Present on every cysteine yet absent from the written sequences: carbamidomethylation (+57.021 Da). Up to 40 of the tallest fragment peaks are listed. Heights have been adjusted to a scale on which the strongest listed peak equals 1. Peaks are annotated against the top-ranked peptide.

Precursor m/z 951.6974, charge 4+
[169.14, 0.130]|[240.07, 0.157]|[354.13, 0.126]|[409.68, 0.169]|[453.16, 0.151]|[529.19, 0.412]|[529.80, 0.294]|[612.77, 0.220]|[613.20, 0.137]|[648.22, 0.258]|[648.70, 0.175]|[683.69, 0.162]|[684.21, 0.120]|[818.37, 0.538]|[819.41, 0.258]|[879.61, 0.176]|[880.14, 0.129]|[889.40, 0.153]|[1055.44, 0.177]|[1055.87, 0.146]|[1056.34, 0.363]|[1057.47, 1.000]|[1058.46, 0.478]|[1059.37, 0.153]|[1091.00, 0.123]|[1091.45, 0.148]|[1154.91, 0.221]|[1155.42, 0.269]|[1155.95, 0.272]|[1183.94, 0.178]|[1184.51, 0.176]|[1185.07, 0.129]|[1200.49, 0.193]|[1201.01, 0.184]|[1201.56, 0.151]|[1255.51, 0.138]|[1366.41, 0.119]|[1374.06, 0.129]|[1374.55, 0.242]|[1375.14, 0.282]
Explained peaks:
| m/z | ion |
|---|---|
| 818.37 | y8 |
| 409.68 | y8^2 |
| 889.40 | y9 +A |
| 1057.47 | y11 +PA |
| 529.19 | y11^2 |
| 1055.44 | y22^2 |
| 1091.45 | y23^2 +A |
| 1183.94 | y25^2 +DA |
| 1255.51 | y27^2 +AA |
| 1375.14 | y30^2 +PAA |
| 1056.34 | b10 |
| 612.77 | b12^2 +PA |
| 1366.41 | b14 +AA |
| 1155.42 | b23^2 |
| 1374.06 | b29^2 |
| 819.41 | y8 13C |
| 1058.46 | y11 13C |
Putative IDs:
1) SPEQQDQEGGPAAAADAASEELRPGAAAAPAAPAETASSR (high, 90%)
Modifications: none
Calculated mass: 3802.7630 Da
Backbone bonds with an ion: 11 of 39
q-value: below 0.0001
Measured neutral mass: 3802.760 Da
Order not shown by the fragments: S1-G10, P11-A12, D16-A17, S19-R23, P24-A29, P30-A31, P33-R40

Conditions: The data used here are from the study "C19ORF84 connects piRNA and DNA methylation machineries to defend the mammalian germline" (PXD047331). The biological source of the sample is Mus musculus. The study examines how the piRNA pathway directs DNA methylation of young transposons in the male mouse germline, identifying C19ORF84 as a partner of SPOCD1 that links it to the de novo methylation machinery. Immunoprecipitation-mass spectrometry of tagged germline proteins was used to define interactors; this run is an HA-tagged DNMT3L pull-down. Proteins were digested with trypsin. Mass spectrometer: Orbitrap Fusion Lumos. Fragmentation method: HCD. Fragments were measured at unit resolution, so match them within 0.5 m/z.